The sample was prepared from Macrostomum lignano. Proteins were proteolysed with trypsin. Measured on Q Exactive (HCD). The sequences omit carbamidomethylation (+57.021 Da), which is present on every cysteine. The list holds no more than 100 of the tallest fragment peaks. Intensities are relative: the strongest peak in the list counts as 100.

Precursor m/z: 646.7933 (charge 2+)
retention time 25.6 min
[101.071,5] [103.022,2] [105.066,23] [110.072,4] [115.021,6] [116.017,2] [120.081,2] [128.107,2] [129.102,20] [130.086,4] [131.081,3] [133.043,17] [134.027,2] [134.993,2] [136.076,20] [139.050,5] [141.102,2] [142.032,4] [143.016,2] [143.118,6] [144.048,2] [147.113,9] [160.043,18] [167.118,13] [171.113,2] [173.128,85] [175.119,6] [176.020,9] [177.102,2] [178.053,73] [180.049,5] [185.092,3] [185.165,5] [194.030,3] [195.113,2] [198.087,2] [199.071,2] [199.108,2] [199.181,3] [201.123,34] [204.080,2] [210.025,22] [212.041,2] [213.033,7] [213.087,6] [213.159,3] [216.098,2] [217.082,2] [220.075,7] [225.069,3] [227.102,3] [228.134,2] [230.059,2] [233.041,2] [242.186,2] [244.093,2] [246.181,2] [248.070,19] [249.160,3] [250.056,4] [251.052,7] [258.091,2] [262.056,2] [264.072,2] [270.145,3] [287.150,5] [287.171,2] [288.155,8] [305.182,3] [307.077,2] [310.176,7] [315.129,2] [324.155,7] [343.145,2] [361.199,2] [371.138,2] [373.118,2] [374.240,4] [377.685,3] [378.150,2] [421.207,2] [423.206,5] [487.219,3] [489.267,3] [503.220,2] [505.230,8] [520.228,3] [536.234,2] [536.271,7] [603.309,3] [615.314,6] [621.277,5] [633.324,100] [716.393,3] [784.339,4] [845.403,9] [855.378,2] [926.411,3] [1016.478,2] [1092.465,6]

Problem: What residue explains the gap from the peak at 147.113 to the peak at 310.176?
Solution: The distance between the peaks is 163.063, which fits the residue mass of tyrosine (Y), 163.063.

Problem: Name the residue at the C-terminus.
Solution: Lysine, symbol K.

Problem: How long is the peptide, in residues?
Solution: 11 residues.

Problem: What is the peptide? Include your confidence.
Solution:
1. SISCPDPPEYK (confident)

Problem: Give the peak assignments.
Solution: 129.102 = y1-H2O; 130.086 = y1-NH3; 133.043 = immonium C(cam); 136.076 = immonium Y; 147.113 = y1; 167.118 = int(PP-CO); 173.128 = a2; 185.092 = int(PD-CO); 195.113 = int(PP); 199.108 = int(PE-CO); 201.123 = b2; 213.087 = int(PD); 220.075 = int(SC-CO); 227.102 = int(PE); 230.059 = int(SC-H2O); 248.070 = int(SC); 258.091 = int(CP); 270.145 = b3-H2O; 288.155 = b3; 310.176 = y2; 324.155 = int(PPE); 373.118 = int(CPD); 421.207 = y3-H2O; 423.206 = y7++; 487.219 = int(PPEY); 503.220 = y8++; 536.234 = int(PDPPE); 536.271 = y4; 615.314 = y5-H2O; 633.324 = y5; 845.403 = y7; 1092.465 = y9